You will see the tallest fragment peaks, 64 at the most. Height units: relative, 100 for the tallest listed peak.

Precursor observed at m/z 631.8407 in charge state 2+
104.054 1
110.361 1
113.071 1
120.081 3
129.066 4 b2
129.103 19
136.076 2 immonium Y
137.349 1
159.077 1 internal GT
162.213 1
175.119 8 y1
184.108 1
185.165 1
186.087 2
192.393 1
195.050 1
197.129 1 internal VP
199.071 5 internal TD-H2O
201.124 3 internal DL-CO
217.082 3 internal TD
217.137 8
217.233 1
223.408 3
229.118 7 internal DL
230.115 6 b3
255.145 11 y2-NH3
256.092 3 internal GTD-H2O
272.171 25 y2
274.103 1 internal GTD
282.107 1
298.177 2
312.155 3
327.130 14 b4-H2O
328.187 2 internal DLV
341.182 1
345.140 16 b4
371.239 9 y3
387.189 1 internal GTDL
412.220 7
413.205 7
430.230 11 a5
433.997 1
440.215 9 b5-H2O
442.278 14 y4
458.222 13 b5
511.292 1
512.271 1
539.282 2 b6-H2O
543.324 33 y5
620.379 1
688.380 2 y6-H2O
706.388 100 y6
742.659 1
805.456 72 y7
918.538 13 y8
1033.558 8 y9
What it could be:
* AGTDLVYTAVPR (confidence 0.99)
Mods: none
Formula: C56H91N15O18
Mass error: +0.2 ppm
Bonds covered: 10 of 11
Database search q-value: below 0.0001
Species: Nitrososphaera viennensis
Precursor neutral mass: 1261.667 Da
Order not shown by the fragments: A1-G2

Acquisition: Biological source: Nitrososphaera viennensis EN76. Sample details: strain: EN76; material: cells; treatment: copper limitation (TETA chelator); time: 13 days; extract: TRIzol protein extract. Proteins were subjected to digestion with trypsin. Analysis was carried out on Q Exactive Plus. Fragments with a clear isotope pattern were recalculated as singly charged ions.